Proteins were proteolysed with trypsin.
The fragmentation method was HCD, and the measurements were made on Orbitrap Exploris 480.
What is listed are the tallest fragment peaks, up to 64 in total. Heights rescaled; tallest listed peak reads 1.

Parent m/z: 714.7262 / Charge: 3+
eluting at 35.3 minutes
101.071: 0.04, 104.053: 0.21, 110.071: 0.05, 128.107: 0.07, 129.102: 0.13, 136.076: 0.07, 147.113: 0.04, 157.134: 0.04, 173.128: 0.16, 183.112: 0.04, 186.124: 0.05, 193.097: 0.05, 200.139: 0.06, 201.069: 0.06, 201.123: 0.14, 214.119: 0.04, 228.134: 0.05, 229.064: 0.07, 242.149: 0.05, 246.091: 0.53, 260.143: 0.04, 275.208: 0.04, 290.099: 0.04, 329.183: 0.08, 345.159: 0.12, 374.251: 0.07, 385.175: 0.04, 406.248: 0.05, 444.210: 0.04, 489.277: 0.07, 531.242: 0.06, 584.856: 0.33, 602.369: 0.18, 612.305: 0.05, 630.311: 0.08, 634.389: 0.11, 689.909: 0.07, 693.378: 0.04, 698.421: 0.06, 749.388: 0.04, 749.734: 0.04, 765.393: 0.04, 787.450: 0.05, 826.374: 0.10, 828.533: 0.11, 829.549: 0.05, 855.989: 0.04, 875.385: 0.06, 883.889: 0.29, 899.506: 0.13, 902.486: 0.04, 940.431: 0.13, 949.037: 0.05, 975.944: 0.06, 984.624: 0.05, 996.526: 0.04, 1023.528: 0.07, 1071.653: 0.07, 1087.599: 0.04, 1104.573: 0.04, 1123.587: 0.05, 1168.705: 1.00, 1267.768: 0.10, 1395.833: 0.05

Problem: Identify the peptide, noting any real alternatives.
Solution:
#1 MNVSDSIQVPSGVLLIDKAR | 99%

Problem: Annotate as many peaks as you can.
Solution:
ion	m/z
Imm-Q	101.07
Imm-M	104.05
int. SI-CO	173.13
int. SI-H2O	183.11
int. NV-CO	186.12
int. KA	200.14
int. SI	201.12
int. NV	214.12
int. QV	228.13
b2-NH3	229.06
int. IQ	242.15
b2	246.09
int. SDS	290.10
int. SIQ	329.18
b3	345.16
y3	374.25
int. DSIQ	444.21
y4	489.28
y11^2	584.86
y5	602.37
y12^2	634.39
y13-NH3^2	689.91
y13^2	698.42
y7	828.53
y16^2	855.99
b8	875.39
y17^2	899.51
y18^2	949.04
y9	984.62
y10	1071.65
y11	1168.71
y12	1267.77
y13	1395.83